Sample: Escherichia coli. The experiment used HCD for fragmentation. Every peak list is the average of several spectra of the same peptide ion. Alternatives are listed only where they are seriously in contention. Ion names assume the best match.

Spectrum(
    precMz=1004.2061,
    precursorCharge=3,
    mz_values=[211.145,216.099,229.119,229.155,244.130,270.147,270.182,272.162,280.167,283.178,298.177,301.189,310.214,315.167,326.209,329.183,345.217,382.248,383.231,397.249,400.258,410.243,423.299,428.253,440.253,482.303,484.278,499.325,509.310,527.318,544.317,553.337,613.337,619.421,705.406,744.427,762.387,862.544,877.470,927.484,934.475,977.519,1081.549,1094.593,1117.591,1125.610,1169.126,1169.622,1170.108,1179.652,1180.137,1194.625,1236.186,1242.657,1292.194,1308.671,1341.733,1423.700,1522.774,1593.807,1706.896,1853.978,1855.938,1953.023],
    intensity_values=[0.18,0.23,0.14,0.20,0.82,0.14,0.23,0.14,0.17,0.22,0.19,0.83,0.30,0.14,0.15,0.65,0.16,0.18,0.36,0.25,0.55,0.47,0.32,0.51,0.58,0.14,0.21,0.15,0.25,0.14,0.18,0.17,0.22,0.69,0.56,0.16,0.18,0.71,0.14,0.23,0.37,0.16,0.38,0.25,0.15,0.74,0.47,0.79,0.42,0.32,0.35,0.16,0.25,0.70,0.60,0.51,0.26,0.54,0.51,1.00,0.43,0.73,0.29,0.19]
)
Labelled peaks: [(216.099, "b3"), (270.182, "int(GLV)"), (272.162, "int(TGL)"), (280.167, "int(PSL-H2O)"), (298.177, "int(PSL)"), (301.189, "a4"), (329.183, "b4"), (345.217, "y3"), (397.249, "int(PSLV)"), (400.258, "a5"), (410.243, "b5-H2O"), (428.253, "b5"), (499.325, "a6"), (509.310, "b6-H2O"), (527.318, "b6"), (544.317, "int(PSLVF)"), (705.406, "y6"), (877.470, "y8"), (927.484, "y17 2+"), (934.475, "y9"), (1081.549, "y10"), (1125.610, "y21 2+"), (1169.126, "y22 2+"), (1169.622, "y22 2+ isotope"), (1170.108, "y22 2+ 2nd isotope"), (1194.625, "y11"), (1242.657, "y23 2+"), (1292.194, "y24 2+"), (1308.671, "y12"), (1341.733, "y25 2+"), (1423.700, "y13"), (1522.774, "y14"), (1593.807, "y15"), (1706.896, "y16"), (1853.978, "y17"), (1953.023, "y18")]
Best candidate: GTGLVVFSPSLVFIAVDNLFGGDGRFPTK
P(correct): 99%
Mods: none
Theoretical neutral mass: 3009.5964 Da
Intensity explained: 65%
Cleavages seen: 19 of 28
Protein: Flagellar motor switch protein FliM (fliM, P06974)
Location: 112-140
Species: Escherichia coli
Order not shown by the fragments: G1-G3, P9-L11, G22-D23, G24-F26, P27-K29